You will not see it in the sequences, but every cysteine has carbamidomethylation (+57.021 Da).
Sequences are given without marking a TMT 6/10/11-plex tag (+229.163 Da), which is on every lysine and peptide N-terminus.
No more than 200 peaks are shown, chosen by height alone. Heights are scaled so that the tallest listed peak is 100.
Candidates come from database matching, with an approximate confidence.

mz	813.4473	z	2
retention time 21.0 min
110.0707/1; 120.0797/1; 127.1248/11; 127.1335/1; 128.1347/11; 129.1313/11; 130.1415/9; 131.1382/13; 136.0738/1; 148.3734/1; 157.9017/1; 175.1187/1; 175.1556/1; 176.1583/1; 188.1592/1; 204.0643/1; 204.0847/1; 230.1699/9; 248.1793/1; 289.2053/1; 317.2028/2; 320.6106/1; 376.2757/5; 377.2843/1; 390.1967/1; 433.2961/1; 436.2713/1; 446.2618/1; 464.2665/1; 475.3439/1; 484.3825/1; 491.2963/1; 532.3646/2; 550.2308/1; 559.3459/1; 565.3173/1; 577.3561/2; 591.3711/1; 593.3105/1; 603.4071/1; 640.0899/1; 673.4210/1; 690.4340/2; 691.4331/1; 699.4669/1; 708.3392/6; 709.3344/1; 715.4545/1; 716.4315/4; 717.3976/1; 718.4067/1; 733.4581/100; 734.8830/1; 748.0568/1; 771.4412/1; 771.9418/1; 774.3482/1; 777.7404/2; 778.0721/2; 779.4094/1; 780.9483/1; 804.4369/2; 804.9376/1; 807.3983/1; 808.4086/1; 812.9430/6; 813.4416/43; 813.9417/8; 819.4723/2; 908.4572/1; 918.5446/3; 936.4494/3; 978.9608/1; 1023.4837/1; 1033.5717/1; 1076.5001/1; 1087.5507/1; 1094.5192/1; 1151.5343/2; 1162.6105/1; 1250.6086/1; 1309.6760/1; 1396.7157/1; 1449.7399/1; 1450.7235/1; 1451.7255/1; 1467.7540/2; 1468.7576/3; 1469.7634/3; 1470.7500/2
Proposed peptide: SFEDVESAGVK - 90%
Mods: only the fixed ones; Elemental formula: C66[13C]8H118N14[15N]2O24; Calculated monoisotopic mass: 1624.8714 Da; Precursor error: +5.3 ppm; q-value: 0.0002; Species: Gallus gallus; Residues whose order the peaks leave open: none
Fragment ions:
- 376.28: y1
- 475.34: y2
- 532.36: y3
- 603.41: y4
- 690.43: y5
- 819.47: y6
- 918.54: y7
- 1033.57: y8
- 1162.61: y9
- 1309.68: y10
- 317.20: b1
- 464.27: b2
- 593.31: b3
- 708.34: b4
- 936.45: b6
- 1023.48: b7
- 1094.52: b8
- 1151.53: b9
- 1250.61: b10
- 446.26: b2-H2O
- 1076.50: b8-H2O
- 289.21: a1
- 436.27: a2
- 565.32: a3
- 908.46: a6
- 804.44: precursor-H2O++
- 813.44: precursor++
- 120.08: immonium F
- 230.17: cleaved tag
- 127.12: reporter
- 127.13: reporter
- 128.13: reporter
- 129.13: reporter
- 130.14: reporter
- 131.14: reporter
- 691.43: y5 13C
- 804.94: precursor-H2O++ 13C
- 813.94: precursor++ 13C

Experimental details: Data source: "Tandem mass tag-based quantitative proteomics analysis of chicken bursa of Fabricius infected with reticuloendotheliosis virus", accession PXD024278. Species of origin: Gallus gallus. Recorded for this sample: strain: specific-pathogen-free chicken; material: bursa of Fabricius; fraction: 5. Proteolysis: trypsin. Peptides were fragmented with HCD and the spectra were recorded on Q Exactive Plus.